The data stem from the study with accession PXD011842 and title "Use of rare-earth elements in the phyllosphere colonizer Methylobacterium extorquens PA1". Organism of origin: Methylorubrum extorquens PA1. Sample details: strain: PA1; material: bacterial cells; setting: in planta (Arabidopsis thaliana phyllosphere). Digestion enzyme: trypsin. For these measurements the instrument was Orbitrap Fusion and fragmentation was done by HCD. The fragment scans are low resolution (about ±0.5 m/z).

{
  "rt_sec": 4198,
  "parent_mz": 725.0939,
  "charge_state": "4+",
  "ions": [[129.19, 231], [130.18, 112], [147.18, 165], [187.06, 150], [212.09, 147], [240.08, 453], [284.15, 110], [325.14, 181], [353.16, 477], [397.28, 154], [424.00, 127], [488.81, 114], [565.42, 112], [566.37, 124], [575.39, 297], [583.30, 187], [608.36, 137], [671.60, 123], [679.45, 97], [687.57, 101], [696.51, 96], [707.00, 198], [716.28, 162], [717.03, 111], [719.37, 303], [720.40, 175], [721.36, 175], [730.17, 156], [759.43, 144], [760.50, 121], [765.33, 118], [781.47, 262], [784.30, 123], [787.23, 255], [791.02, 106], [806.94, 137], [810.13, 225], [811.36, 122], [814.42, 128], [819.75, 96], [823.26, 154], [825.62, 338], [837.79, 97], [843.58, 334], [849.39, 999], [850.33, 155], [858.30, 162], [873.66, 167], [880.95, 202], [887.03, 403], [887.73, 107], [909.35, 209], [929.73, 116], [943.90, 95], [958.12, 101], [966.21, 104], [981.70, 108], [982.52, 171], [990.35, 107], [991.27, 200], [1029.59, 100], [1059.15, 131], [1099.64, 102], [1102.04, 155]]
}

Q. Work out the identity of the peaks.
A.
- 147.18: y(1)
- 284.15: y(2)
- 397.28: y(3)
- 583.30: y(4)
- 696.51: y(5)
- 1099.64: y(9)
- 858.30: y(15)(2+)
- 909.35: y(16)(2+)
- 990.35: y(17)(2+)
- 1059.15: y(18)(2+)
- 787.23: y(20)(3+)
- 825.62: y(21)(3+)
- 849.39: y(22)(3+)
- 887.03: y(23)(3+)
- 240.08: b(2)
- 353.16: b(3)
- 781.47: b(7)
- 212.09: a(2)
- 325.14: a(3)

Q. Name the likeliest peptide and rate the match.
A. (pyro)-QQLADELHYTGDKNDSASMNIWLHK
Confidence: confident
Runners-up: none